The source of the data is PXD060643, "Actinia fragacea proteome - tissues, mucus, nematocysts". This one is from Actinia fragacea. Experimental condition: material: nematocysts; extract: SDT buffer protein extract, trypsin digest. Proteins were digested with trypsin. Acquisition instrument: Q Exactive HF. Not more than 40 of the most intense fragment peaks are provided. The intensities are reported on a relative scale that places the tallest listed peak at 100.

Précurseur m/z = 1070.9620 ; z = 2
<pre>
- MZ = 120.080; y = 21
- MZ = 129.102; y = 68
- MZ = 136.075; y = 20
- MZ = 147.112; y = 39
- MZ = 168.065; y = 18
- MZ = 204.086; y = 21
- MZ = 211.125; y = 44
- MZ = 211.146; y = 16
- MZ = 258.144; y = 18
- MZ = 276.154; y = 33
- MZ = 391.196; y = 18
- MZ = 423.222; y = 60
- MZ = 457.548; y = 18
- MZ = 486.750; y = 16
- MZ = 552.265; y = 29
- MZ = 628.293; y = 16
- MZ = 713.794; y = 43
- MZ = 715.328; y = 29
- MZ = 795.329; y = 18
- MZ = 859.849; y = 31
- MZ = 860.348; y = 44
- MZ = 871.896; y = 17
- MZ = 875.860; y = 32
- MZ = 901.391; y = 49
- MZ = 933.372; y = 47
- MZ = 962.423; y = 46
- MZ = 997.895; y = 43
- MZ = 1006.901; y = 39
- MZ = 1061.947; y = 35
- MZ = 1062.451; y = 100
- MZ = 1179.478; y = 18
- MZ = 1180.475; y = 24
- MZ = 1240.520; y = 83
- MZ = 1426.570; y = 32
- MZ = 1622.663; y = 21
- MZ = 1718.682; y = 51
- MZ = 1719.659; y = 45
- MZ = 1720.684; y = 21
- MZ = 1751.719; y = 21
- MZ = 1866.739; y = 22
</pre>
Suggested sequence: KFDEGRNDYDGEYEFEK - 99%
PTMs: none
Formula: C94H129N23O35
Precursor mass error: +3.4 ppm
Matched intensity: 78%
Bond coverage: 9 of 16
Observed mass: 2139.909 Da
Stretches of unproven order: F2-D3, E4-D8, Y9-D10, G11-E12
Peak annotations: imm(F) 120.08; y(1)-H2O 129.10; imm(Y) 136.08; y(1) 147.11; y(2)-H2O 258.14; y(2) 276.15; b(3) 391.20; y(3) 423.22; y(4) 552.27; b(12)++ 713.79; y(5) 715.33; b(13)++ 795.33; b(14)++ 859.85; b(14)++ isotope 860.35; y(14)++ 875.86; y(7) 901.39; b(15)++ 933.37; b(8) 962.42; b(16)++ 997.90; y(16)++ 1006.90; precursor-H2O++ 1061.95; precursor-NH3++ 1062.45; y(9) 1179.48; y(9) isotope 1180.48; b(10) 1240.52; b(12) 1426.57; b(14) 1718.68